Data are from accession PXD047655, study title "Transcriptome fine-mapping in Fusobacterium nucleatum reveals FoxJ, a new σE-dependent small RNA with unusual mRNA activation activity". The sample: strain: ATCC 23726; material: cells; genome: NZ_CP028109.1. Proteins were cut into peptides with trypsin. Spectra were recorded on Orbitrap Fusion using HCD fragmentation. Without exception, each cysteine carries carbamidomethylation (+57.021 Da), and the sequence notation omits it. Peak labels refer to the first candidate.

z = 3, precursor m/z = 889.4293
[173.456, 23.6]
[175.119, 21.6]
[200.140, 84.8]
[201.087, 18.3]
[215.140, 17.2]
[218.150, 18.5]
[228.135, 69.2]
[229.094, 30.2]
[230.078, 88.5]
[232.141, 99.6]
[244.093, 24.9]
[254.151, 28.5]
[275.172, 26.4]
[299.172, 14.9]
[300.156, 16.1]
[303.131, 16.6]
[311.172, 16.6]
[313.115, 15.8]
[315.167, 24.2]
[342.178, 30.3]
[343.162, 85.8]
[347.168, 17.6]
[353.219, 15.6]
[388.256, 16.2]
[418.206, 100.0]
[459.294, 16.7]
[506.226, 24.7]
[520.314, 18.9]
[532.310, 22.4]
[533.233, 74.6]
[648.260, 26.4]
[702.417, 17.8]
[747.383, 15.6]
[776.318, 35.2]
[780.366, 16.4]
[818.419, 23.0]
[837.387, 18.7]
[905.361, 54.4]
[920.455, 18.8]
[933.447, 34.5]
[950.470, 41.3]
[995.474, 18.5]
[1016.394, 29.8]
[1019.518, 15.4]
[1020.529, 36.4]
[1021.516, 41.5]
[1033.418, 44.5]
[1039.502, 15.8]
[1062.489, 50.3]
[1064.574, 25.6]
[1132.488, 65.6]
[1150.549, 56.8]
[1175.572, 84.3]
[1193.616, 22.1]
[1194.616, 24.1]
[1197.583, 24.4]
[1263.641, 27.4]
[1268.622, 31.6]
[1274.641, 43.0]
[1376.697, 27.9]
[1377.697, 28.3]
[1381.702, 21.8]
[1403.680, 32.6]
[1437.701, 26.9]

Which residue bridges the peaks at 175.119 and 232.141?
Subtraction gives 57.022, which matches the residue mass of glycine (G) (57.021).

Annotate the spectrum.
y1 = 175.119, a3 = 200.140, int EA = 201.087, int TI = 215.140, b3 = 228.135, y2 = 232.141, int QD = 244.093, int ELG = 300.156, b4 = 315.167, y3 = 347.168, y4 = 418.206, y5 = 533.233, y6 = 648.260, y7 = 776.318, b8 = 780.366, b9 = 837.387, y8 = 905.361, b10-NH3 = 933.447, b10 = 950.470, y9-NH3 = 1016.394, b11 = 1021.516, y9 = 1033.418, y10 = 1132.488, b12 = 1150.549, b13 = 1263.641

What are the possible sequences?
GGLSEAQHGIAELGTIVQEQDDADGR - 99%